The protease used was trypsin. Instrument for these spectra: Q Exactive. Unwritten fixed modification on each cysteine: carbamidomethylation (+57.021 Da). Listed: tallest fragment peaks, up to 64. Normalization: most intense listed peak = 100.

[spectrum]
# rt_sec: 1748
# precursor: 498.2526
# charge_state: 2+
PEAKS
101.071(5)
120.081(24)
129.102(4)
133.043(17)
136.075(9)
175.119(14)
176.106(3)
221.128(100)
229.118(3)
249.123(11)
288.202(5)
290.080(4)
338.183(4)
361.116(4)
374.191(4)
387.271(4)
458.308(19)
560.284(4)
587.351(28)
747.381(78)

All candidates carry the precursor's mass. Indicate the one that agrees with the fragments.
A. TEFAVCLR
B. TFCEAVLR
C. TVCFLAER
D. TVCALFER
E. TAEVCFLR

B, that is, TFCEAVLR. Matched b and y fragment ions: 2 for A, 8 for B, 1 for C, 1 for D and 2 for E.

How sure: 0.99
Fragment annotation:
* 175.119 = y1
* 288.202 = y2
* 387.271 = y3
* 458.308 = y4
* 587.351 = y5
* 747.381 = y6
* 374.191 = y6²⁺
* 249.123 = b2
* 221.128 = a2
* 290.080 = int. CE
* 361.116 = int. CEA
* 120.081 = imm(F)
* 133.043 = imm(C(cam))